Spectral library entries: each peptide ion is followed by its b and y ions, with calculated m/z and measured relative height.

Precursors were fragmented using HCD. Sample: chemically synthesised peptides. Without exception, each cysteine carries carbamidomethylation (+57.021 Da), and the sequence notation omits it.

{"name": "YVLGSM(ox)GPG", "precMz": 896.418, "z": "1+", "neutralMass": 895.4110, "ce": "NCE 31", "peaks": [[173.092, 90, "y2"], [230.114, 53, "y3"], [263.139, 44, "b2"], [377.149, 100, "y4"], [464.181, 35, "y5"], [521.202, 52, "y6"], [634.286, 85, "y7"]]}

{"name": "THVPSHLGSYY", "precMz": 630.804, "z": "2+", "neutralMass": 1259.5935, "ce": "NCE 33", "peaks": [[182.081, 17, "y1"], [239.114, 100, "b2"], [330.167, 7, "b6(2+)"], [338.182, 51, "b3"], [345.145, 8, "y2"], [386.709, 5, "b7(2+)"], [415.219, 5, "b8(2+)"], [435.235, 10, "b4"], [458.735, 9, "b9(2+)"], [522.267, 3, "b5"], [540.267, 4, "b10(2+)"], [580.280, 6, "y10(2+)"], [659.326, 7, "b6"], [739.341, 13, "y6"], [826.373, 7, "y7"], [923.426, 39, "y8"], [1022.494, 18, "y9"]]}

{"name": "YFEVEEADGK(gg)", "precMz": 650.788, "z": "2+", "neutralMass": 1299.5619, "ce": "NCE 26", "peaks": [[261.156, 15, "y1"], [311.139, 63, "b2"], [318.177, 27, "y2"], [433.204, 21, "y3"], [440.182, 48, "b3"], [495.722, 2, "y8(2+)"], [504.241, 20, "y4"], [539.250, 11, "b4"], [569.257, 6, "y9(2+)"], [633.284, 21, "y5"], [668.293, 7, "b5"], [762.326, 39, "y6"], [797.335, 3, "b6"], [861.395, 46, "y7"], [868.372, 4, "b7"], [983.399, 4, "b8"], [990.437, 100, "y8"], [1137.506, 20, "y9"]]}

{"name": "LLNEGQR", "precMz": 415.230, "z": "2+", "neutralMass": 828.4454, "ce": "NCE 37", "peaks": [[175.119, 71, "y1"], [227.175, 12, "b2"], [303.178, 2, "y2"], [360.199, 39, "y3"], [470.261, 1, "b4"], [489.242, 19, "y4"], [603.284, 100, "y5"], [716.369, 31, "y6"]]}

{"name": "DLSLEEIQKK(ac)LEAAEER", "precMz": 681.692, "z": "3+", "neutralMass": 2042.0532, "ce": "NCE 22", "peaks": [[175.119, 2, "y1"], [229.118, 16, "b2"], [304.162, 4, "y2"], [316.150, 8, "b3"], [409.206, 3, "y7(2+)"], [429.234, 2, "b4"], [433.204, 9, "y3"], [494.259, 2, "y8(2+)"], [504.241, 18, "y4"], [558.306, 10, "y9(2+)"], [575.278, 29, "y5"], [613.835, 45, "b10(2+)"], [622.336, 10, "y10(2+)"], [670.377, 20, "b11(2+)"], [678.878, 10, "y11(2+)"], [687.320, 5, "b6"], [704.321, 52, "y6"], [734.898, 22, "b12(2+)"], [743.399, 21, "y12(2+)"], [770.417, 16, "b13(2+)"], [800.404, 6, "b7"], [805.935, 3, "b14(2+)"], [807.920, 41, "y13(2+)"], [817.405, 14, "y7"], [864.462, 25, "y14(2+)"], [907.978, 100, "y15(2+)"], [928.462, 4, "b8"], [987.511, 3, "y8"], [1056.557, 2, "b9"], [1226.663, 11, "b10"], [1339.747, 3, "b11"]]}

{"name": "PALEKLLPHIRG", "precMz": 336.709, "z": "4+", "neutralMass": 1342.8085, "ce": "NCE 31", "peaks": [[169.097, 42, "b2"], [232.140, 7, "y2"], [241.645, 28, "y4(2+)"], [282.181, 22, "b3"], [290.172, 73, "y5(2+)"], [326.705, 2, "b6(2+)"], [345.224, 45, "y3"], [346.714, 11, "y6(2+)"], [392.580, 6, "y10(3+)"], [403.256, 2, "y7(2+)"], [411.224, 8, "b4"], [416.259, 5, "y11(3+)"], [467.303, 8, "y8(2+)"], [482.283, 37, "y4"], [531.825, 2, "y9(2+)"], [539.319, 1, "b5"], [579.336, 100, "y5"], [652.403, 2, "b6"], [692.420, 16, "y6"], [805.504, 12, "y7"]]}

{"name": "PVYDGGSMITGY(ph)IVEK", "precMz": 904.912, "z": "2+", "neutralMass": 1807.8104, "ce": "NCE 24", "peaks": [[147.113, 39, "y1"], [197.128, 58, "b2"], [276.155, 14, "y2"], [360.192, 19, "b3"], [475.219, 55, "b4"], [731.338, 16, "y5"], [788.359, 44, "y6"], [806.852, 66, "y14(2+)"], [807.334, 57, "b8"], [889.407, 100, "y7"], [920.418, 18, "b9"], [1002.491, 52, "y8"], [1133.531, 18, "y9"], [1220.563, 15, "y10"], [1277.585, 18, "y11"], [1334.606, 68, "y12"], [1449.633, 20, "y13"], [1612.696, 19, "y14"]]}

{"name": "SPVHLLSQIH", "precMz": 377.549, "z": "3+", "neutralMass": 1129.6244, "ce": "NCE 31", "peaks": [[156.077, 100, "y1"], [185.092, 4, "b2"], [211.113, 3, "b4(2+)"], [267.655, 2, "b5(2+)"], [269.161, 30, "y2"], [397.219, 4, "y3"], [421.219, 18, "b4"], [424.243, 40, "y7(2+)"], [473.777, 9, "y8(2+)"], [484.251, 48, "y4"], [522.303, 7, "y9(2+)"], [534.303, 8, "b5"], [597.336, 27, "y5"], [647.388, 5, "b6"], [710.420, 22, "y6"], [847.478, 5, "y7"]]}

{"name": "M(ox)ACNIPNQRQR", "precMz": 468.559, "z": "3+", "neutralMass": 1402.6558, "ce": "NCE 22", "peaks": [[219.080, 16, "b2"], [379.110, 5, "b3"], [399.720, 59, "y6(2+)"], [456.262, 14, "y7(2+)"], [513.284, 41, "y8(2+)"], [593.299, 100, "y9(2+)"], [606.237, 5, "b5"], [628.817, 32, "y10(2+)"]]}

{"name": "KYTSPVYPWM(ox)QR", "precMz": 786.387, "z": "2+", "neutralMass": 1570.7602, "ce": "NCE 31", "peaks": [[175.119, 9, "y1"], [292.166, 41, "b2"], [303.178, 5, "y2"], [393.213, 18, "b3"], [448.708, 5, "y6(2+)"], [450.213, 5, "y3"], [480.245, 32, "b4"], [546.768, 14, "y8(2+)"], [590.284, 5, "y9(2+)"], [636.292, 5, "y4"], [676.366, 14, "b6"], [722.340, 2, "y11(2+)"], [733.345, 86, "y5"], [839.430, 23, "b7"], [896.408, 39, "y6"], [995.477, 11, "y7"], [1092.530, 100, "y8"], [1179.562, 41, "y9"], [1280.609, 57, "y10"], [1443.673, 16, "y11"]]}

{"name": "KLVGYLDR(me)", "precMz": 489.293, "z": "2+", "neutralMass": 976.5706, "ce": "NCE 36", "peaks": [[189.135, 44, "y1"], [242.186, 9, "b2"], [304.162, 4, "y2"], [341.255, 6, "b3"], [398.276, 1, "b4"], [417.246, 6, "y3"], [580.309, 9, "y4"], [637.330, 65, "y5"], [736.399, 100, "y6"], [849.483, 44, "y7"]]}

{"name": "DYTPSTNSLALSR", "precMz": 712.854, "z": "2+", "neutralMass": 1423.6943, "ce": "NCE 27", "peaks": [[175.119, 1, "y1"], [262.151, 4, "y2"], [279.098, 31, "b2"], [375.235, 4, "y3"], [380.145, 16, "b3"], [446.272, 6, "y4"], [523.285, 100, "y10(2+)"], [559.356, 4, "y5"], [573.809, 34, "y11(2+)"], [646.388, 5, "y6"], [760.431, 8, "y7"], [861.479, 10, "y8"], [948.511, 14, "y9"], [1045.564, 94, "y10"], [1146.611, 7, "y11"]]}

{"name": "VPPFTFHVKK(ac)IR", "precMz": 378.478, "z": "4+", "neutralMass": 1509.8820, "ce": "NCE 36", "peaks": [[175.119, 23, "y1"], [197.128, 8, "b2"], [274.848, 2, "y6(3+)"], [288.203, 14, "y2"], [293.705, 3, "y4(2+)"], [343.240, 5, "y5(2+)"], [411.769, 60, "y6(2+)"], [438.928, 2, "y10(3+)"], [458.309, 35, "y3"], [485.303, 20, "y7(2+)"], [535.827, 20, "y8(2+)"], [586.404, 100, "y4"], [609.361, 22, "y9(2+)"], [657.888, 5, "y10(2+)"], [685.472, 84, "y5"], [822.531, 40, "y6"], [969.599, 15, "y7"], [1070.647, 9, "y8"], [1217.715, 1, "y9"]]}